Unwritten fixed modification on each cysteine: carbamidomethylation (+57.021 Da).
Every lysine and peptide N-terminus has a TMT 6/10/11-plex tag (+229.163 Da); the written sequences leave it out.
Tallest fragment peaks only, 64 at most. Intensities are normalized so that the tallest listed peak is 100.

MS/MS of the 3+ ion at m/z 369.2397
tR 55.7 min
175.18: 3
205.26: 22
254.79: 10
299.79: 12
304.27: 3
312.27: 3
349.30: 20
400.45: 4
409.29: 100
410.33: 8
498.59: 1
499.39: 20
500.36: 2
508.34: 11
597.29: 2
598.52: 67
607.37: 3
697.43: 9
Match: AVVVVPHR
Match probability: 99%
Lower-ranked matches: none in contention
PTMs: only the fixed ones
Precursor mass error: +0.2 ppm
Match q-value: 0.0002
Protein match: V-type proton ATPase subunit C (PAPYR_2569, A0ABQ8USQ3)
Residues: 310-317
Measured neutral mass: 1104.697 Da
Residues the ladder does not order: A1-V2
Explained peaks: 175.18: y1, 205.26: y3++, 254.79: y4++, 299.79: b4++, 304.27: y5++, 312.27: y2, 349.30: b5++, 400.45: b2, 409.29: y3, 410.33: y3 iso1, 499.39: b3, 500.36: b3 iso1, 508.34: y4, 598.52: b4, 607.37: y5, 697.43: b5

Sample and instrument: The biological material was derived from Paratrimastix pyriformis. The sample: material: cells; tmt channels: differential centrifugation subcellular fractions (LOPIT). Digestion was done with trypsin. The instrument in this experiment was Orbitrap Fusion; ions were fragmented by CID. Fragment tolerance: 0.5 m/z.